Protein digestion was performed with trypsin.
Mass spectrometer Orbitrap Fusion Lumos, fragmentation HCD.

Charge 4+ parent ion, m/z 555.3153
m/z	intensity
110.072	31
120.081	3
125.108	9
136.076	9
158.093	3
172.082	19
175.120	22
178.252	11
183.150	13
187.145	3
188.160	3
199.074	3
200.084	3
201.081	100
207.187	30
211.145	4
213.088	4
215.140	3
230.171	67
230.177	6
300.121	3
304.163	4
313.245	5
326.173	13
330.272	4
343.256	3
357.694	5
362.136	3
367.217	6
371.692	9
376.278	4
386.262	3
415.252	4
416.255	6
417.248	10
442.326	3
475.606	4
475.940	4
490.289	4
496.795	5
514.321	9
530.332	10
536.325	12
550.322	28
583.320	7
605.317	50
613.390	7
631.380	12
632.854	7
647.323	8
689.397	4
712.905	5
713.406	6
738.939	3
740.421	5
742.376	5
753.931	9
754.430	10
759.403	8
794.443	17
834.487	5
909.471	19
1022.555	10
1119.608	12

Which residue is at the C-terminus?
R, arginine.

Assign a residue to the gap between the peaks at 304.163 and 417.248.
The difference is 113.085, which corresponds to leucine or isoleucine (L/I), residue mass 113.084.

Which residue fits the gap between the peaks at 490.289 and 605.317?
gap=115.028; residue=aspartate (D); residue mass=115.027

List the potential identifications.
{"[+229.1629]-PYDHK[+229.1629]PLDYTLLER": "99%"}

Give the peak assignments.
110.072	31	imm(H)
120.081	3	n/a
125.108	9	n/a
136.076	9	imm(Y)
158.093	3	y1-NH3
172.082	19	n/a
175.120	22	y1
178.252	11	n/a
183.150	13	n/a
187.145	3	n/a
188.160	3	n/a
199.074	3	n/a
200.084	3	n/a
201.081	100	n/a
207.187	30	n/a
211.145	4	n/a
213.088	4	n/a
215.140	3	n/a
230.171	67	cleaved tag
230.177	6	n/a
300.121	3	n/a
304.163	4	y2
313.245	5	n/a
326.173	13	int. PLD
330.272	4	n/a
343.256	3	n/a
357.694	5	n/a
362.136	3	n/a
367.217	6	b5+++
371.692	9	b4++
376.278	4	n/a
386.262	3	n/a
415.252	4	n/a
416.255	6	n/a
417.248	10	y3
442.326	3	n/a
475.606	4	b8+++
475.940	4	b8+++ iso1
490.289	4	b2
496.795	5	n/a
514.321	9	n/a
530.332	10	y4
536.325	12	n/a
550.322	28	b5++
583.320	7	n/a
605.317	50	b3
613.390	7	n/a
631.380	12	y5
632.854	7	n/a
647.323	8	n/a
689.397	4	n/a
712.905	5	b8++
713.406	6	b8++ iso1
738.939	3	y10++
740.421	5	n/a
742.376	5	b4
753.931	9	n/a
754.430	10	n/a
759.403	8	n/a
794.443	17	y6
834.487	5	n/a
909.471	19	y7
1022.555	10	y8
1119.608	12	y9

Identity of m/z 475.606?
m/z 475.606 is labelled b8+++, which refers to the first 8 residues (PYDHKPLD), charge 3+.

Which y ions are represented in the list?
y1, y2, y3, y4, y5, y6, y7, y8, y9 and y10.

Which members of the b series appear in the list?
b2, b3, b4, b5 and b8.

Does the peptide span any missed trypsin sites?
No missed cleavages.